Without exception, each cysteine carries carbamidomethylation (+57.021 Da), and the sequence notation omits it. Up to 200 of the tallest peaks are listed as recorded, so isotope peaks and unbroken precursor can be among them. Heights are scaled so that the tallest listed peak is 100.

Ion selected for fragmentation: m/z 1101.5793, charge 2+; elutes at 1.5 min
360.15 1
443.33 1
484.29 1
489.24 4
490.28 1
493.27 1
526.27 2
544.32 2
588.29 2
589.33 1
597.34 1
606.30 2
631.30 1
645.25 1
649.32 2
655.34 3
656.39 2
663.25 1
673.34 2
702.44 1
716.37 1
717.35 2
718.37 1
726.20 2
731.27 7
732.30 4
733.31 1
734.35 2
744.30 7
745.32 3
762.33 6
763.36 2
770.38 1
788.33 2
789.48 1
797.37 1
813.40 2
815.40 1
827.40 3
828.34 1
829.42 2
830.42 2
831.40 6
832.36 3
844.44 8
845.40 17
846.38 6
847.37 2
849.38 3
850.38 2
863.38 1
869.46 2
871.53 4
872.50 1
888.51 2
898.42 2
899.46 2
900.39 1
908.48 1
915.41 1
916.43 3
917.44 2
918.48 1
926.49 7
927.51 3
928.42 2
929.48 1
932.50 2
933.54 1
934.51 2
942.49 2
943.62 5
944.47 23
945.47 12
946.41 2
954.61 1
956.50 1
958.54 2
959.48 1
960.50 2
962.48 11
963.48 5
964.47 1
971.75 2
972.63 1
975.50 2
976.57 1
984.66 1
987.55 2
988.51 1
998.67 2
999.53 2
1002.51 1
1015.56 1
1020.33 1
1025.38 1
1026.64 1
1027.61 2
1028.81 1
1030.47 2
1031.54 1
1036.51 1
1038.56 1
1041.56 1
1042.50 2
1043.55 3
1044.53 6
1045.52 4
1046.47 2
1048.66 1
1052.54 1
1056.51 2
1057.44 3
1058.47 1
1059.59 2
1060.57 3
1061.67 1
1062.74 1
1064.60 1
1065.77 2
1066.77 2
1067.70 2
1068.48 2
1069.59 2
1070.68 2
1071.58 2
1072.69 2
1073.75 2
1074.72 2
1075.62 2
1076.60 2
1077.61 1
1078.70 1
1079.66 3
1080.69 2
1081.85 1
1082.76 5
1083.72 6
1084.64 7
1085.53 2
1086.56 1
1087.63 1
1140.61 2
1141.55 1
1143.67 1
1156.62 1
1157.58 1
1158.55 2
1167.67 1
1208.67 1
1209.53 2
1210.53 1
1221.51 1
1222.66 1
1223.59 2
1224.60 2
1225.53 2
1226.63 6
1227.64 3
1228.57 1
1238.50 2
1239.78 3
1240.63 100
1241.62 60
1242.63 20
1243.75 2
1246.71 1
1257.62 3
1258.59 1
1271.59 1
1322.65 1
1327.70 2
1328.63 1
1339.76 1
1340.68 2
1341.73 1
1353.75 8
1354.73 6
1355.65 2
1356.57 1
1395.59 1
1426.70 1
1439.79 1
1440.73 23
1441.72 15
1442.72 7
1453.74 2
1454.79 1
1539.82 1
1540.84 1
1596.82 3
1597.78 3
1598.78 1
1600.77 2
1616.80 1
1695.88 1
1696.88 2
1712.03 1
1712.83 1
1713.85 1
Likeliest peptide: IFTEDGVSIPVTVIE[+14.0157]VEANR
Confidence: leaning
Competing matches: IFTEDGVSIPVTVIEVE[+14.0157]ANR, doubtful
The site of the modification is ambiguous.
Measured neutral mass: 2201.144 Da
Annotation (top candidate):
- y_4, 489.24
- y_4 iso1, 490.28
- y_6, 731.27
- y_6 iso1, 732.30
- a_7, 734.35
- b_7-H2O, 744.30
- b_7, 762.33
- b_7 iso1, 763.36
- y_7-NH3, 827.40
- y_7-NH3 iso1, 828.34
- b_8-H2O, 831.40
- y_7, 844.44
- b_8, 849.38
- b_8 iso1, 850.38
- y_8-NH3, 926.49
- y_8-NH3 iso1, 927.51
- a_9, 934.51
- y_8, 943.62
- b_9-H2O, 944.47
- b_9-H2O iso1, 945.47
- b_9, 962.48
- b_9 iso1, 963.48
- y_9, 1044.53
- y_9 iso1, 1045.52
- b_10, 1059.59
- y_11, 1240.63
- y_11 iso1, 1241.62
- b_13-H2O, 1340.68
- b_13-H2O iso1, 1341.73
- y_12, 1353.75
- y_12 iso1, 1354.73
- y_13, 1440.73
- y_13 iso1, 1441.72

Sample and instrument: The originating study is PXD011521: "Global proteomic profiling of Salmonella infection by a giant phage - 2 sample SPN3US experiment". The proteins had been digested by trypsin. The mass spectrometer used for acquisition was LTQ Orbitrap Velos. MS2 resolution: low (0.5 m/z tolerance).